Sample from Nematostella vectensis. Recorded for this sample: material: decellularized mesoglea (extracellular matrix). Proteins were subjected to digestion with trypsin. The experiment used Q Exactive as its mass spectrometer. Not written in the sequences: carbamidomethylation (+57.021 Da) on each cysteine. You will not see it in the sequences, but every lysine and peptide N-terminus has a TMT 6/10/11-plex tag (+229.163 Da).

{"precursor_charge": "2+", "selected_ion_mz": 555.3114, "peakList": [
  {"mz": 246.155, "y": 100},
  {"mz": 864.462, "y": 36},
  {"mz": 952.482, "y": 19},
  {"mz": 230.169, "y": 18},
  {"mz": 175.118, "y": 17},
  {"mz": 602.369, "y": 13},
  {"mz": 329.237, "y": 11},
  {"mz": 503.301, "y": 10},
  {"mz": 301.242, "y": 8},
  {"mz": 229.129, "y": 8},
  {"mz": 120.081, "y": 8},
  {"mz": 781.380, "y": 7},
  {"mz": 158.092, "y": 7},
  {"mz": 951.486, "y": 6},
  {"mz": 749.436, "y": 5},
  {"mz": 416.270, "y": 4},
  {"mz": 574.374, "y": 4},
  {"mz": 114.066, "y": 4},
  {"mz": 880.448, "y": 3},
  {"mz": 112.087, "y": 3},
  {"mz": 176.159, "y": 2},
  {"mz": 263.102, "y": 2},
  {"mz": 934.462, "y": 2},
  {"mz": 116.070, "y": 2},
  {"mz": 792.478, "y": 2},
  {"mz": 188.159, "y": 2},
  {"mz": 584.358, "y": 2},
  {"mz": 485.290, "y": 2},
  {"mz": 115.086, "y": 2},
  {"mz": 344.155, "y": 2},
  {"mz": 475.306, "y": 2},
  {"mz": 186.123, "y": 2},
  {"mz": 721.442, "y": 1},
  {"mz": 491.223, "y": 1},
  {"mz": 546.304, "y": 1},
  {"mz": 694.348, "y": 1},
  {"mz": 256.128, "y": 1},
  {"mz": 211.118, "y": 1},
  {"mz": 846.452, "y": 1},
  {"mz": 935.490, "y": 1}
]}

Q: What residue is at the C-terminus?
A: Arginine (R).

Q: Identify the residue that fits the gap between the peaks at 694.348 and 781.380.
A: The difference is 87.032, which corresponds to serine (S), residue mass 87.032.

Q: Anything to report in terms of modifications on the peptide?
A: No modifications to list.

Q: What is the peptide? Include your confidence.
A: VSSVFDAR, probability 99%

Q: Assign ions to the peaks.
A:
| m/z | ion |
|---|---|
| 175.118 | y1 |
| 246.155 | y2 |
| 694.348 | y6 |
| 781.380 | y7 |
| 329.237 | b1 |
| 416.270 | b2 |
| 503.301 | b3 |
| 602.369 | b4 |
| 749.436 | b5 |
| 864.462 | b6 |
| 158.092 | y1-NH3 |
| 229.129 | y2-NH3 |
| 344.155 | y3-NH3 |
| 491.223 | y4-NH3 |
| 485.290 | b3-H2O |
| 584.358 | b4-H2O |
| 846.452 | b6-H2O |
| 301.242 | a1 |
| 475.306 | a3 |
| 574.374 | a4 |
| 721.442 | a5 |
| 546.304 | p-H2O++ |
| 263.102 | FD internal |
| 112.087 | imm. R-NH3 |
| 120.081 | imm. F |
| 230.169 | cleaved tag |

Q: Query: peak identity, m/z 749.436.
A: m/z 749.436 is identified as b5, representing the first 5 residues (VSSVF), charge 1+.

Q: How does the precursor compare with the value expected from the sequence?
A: From the calculated m/z, 555.3113, an error of +0.3 ppm follows.